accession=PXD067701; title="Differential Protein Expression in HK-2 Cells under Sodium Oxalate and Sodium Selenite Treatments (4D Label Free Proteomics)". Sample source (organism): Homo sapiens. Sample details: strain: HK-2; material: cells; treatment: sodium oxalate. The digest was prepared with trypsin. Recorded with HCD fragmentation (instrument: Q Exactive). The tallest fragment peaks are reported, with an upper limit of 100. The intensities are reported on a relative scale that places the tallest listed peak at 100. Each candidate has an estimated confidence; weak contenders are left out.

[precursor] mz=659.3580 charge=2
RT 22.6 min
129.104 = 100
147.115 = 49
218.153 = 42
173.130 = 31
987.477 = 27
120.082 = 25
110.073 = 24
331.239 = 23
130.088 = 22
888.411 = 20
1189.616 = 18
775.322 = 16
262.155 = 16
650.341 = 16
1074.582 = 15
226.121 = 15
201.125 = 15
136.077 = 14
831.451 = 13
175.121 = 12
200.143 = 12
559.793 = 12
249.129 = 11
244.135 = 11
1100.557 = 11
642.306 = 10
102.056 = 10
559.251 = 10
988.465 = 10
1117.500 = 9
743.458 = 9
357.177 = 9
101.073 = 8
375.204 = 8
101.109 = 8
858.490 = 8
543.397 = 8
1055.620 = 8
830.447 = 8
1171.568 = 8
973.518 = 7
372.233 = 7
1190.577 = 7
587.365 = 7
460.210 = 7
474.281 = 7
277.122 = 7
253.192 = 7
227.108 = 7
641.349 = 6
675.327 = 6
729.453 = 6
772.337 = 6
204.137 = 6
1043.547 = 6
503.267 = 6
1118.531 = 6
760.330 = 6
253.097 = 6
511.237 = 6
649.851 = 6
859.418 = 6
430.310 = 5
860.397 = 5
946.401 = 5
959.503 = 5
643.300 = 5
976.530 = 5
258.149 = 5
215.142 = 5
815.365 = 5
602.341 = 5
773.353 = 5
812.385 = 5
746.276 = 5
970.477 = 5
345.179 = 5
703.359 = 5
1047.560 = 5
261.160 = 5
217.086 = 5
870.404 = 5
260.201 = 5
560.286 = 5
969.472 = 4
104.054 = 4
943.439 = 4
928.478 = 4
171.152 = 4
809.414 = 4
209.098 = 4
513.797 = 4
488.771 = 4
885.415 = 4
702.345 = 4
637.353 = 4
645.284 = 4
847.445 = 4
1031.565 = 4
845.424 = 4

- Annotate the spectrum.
  y1-18 (129.104), y1 (147.115), y2 (218.153), b9 (987.477), y3 (331.239), y1-17 (130.088), b8 (888.411), y11 (1189.616), b7 (775.322), p-18^2 (650.341), y10 (1074.582), b2-18 (226.121), y2-17 (201.125), y2-18 (200.143), b2 (244.135), b10 (1100.557), imm(E) (102.056), a1 (101.109), y8 (858.490), y5 (543.397), b11 (1171.568), y9 (973.518), b4 (460.210), b2-17 (227.108), y7 (729.453), y4 (430.310), b9-18 13C (970.477), b3 (345.179), b8-18 (870.404), b9-18 (969.472)

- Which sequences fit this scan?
  KDTDEADLVLAK, very high

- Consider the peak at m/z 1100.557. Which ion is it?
  The m/z 1100.557 peak is b10, meaning the first 10 residues (KDTDEADLVL), charge 1+.